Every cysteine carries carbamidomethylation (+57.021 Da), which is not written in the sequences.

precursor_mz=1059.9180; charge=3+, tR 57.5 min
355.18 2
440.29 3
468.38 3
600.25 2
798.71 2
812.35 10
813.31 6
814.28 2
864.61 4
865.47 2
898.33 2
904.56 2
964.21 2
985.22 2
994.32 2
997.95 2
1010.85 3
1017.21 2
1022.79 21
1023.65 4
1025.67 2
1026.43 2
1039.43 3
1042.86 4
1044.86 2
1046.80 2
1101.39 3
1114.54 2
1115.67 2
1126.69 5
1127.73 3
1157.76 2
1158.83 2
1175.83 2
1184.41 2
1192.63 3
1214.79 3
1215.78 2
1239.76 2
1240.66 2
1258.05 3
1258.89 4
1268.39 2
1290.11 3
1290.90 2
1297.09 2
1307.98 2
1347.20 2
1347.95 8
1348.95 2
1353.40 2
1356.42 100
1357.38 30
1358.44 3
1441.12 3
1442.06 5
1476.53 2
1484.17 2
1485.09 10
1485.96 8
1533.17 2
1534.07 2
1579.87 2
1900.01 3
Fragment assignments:
ion	m/z
b(5)	468.38
y(13)²⁺	798.71
y(6)	812.35
y(6) M+1	813.31
b(9)	864.61
b(9) M+1	865.47
y(16)²⁺	994.32
y(8)	1039.43
y(18)²⁺	1101.39
y(9)	1126.69
y(9) M+1	1127.73
y(19)²⁺	1157.76
y(10)	1239.76
y(21)²⁺	1258.05
b(24)²⁺	1290.11
y(25)²⁺	1441.12
Proposed peptide: LPSGLPVSLLTLYLDNNKISNIPDE[Methyl]YFK
Est. probability: 75%
Other candidates: LPSGLPVSLLTLYLDNNKISNIPD[Methyl]EYFK [10%]
Too few site-determining ions to place the modification firmly.
Protein match: Lumican (LUM, P51884) | Location: 199-226 | Species: Homo sapiens

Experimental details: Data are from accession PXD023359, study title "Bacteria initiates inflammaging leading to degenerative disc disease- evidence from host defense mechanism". Taxonomy: Homo sapiens. Conditions of this sample: clinical group: herniated disc. Proteins were subjected to digestion with trypsin. Mass spectrometer LTQ Orbitrap Velos, fragmentation CID. Fragment masses are of low resolution, good to about 0.5 m/z.